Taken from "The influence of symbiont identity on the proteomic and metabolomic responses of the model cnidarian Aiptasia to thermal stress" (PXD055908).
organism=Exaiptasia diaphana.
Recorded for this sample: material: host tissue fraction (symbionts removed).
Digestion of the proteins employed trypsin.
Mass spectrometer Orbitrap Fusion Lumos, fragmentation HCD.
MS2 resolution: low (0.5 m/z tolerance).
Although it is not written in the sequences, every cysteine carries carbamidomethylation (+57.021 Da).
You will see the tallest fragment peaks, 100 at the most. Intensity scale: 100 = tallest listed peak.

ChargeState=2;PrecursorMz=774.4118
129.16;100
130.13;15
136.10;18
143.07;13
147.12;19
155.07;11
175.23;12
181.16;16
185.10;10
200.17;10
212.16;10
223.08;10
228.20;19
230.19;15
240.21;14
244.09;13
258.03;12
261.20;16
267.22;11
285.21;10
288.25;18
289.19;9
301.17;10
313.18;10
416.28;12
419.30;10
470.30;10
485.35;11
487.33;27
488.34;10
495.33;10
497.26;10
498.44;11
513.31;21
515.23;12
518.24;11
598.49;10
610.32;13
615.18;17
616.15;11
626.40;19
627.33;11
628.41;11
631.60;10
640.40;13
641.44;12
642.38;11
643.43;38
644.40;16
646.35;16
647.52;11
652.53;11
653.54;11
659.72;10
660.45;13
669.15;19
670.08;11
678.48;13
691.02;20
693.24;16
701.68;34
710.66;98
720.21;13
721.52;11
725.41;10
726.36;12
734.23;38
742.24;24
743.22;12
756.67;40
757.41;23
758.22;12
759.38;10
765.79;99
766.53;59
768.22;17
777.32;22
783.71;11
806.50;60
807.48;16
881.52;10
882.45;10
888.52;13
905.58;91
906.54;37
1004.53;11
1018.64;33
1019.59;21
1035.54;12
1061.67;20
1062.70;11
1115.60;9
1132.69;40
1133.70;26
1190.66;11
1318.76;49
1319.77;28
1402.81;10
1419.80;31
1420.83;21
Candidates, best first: {"KTGENIVYRPENK": "99%"}
Elemental formula: C67H110N20O22; Theoretical neutral mass: 1546.8104 Da; Bond coverage: 10 of 12; From protein: Endoplasmic reticulum resident protein 44 (A0A913YFV5); Order not fixed by the main ion series: Y8-R9, P10-E11
Ions assigned: 129.16 = y1-H2O, 765.79 = p-H2O++, 710.66 = y12++, 905.58 = y7, 806.50 = y6, 1318.76 = y11, 1132.69 = y9, 643.43 = y5 or b6, 906.54 = y7 isotope, 701.68 = b12++ or y12-H2O++, 1018.64 = y8, 1419.80 = y12, 1319.77 = y11 isotope, 487.33 = y4, 1133.70 = y9 isotope, 1019.59 = y8 isotope, 513.31 = b5-NH3, 1420.83 = y12 isotope, 1061.67 = b9, 147.12 = y1, 626.40 = b6-NH3 or y5-NH3, 136.10 = Imm-Y, 261.20 = y2, 807.48 = y6 isotope, 230.19 = b2, 888.52 = b8-NH3 or y7-NH3, 416.28 = b4, 1062.70 = b9 isotope, 212.16 = b2-H2O, 470.30 = y4-NH3, 488.34 = y4 isotope, 1402.81 = y12-NH3, 631.60 = y10++